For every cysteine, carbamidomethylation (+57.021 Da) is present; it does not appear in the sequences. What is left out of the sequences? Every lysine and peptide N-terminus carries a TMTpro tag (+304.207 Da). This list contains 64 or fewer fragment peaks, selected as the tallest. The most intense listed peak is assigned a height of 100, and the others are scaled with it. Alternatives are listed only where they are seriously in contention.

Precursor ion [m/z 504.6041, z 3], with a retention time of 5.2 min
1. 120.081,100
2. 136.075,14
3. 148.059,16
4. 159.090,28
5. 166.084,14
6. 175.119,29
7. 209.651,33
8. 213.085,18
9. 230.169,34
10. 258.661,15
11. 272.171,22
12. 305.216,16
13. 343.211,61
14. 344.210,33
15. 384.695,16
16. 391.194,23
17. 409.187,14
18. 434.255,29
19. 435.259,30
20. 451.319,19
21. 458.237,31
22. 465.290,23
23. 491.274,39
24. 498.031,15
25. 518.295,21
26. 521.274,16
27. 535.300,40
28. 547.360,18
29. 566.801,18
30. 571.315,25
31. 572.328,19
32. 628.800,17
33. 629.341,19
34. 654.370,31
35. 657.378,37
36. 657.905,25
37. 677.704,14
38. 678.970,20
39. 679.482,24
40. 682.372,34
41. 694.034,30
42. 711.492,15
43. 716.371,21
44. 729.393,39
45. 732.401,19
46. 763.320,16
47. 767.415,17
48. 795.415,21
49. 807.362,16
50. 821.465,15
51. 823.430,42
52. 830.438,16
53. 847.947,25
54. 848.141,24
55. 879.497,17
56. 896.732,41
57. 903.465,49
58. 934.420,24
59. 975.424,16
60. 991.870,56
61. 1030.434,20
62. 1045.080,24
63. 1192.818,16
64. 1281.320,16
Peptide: ETFTTGLDAPR
Reliability: firm
Mods: only the fixed ones; Monoisotopic mass: 1510.7952 Da; Precursor mass error: -3.1 ppm; Matched intensity: 29%; Protein: Tenascin (TNC, P24821); Location: 887-897; Observed mass: 1510.790 Da
Fragment assignments:
175.119  y(1)
272.171  y(2)
343.211  y(3)
458.237  y(4)
571.315  y(5)
729.393  y(7)
830.438  y(8)
434.255  b(1)
535.300  b(2)
682.372  b(3)
654.370  a(3)
120.081  imm(F)
305.216  intact tag

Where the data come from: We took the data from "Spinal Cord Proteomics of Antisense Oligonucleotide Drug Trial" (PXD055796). Taxon: Homo sapiens. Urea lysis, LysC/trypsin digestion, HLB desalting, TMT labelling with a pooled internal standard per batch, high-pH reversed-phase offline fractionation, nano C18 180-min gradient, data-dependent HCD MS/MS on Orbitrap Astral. Recorded for this sample: run type: fraction series; material: spinal cord tissue; extract: high-pH reversed-phase peptide fraction; fraction: 62. Protein cleavage by trypsin. Acquired on Orbitrap Astral with HCD.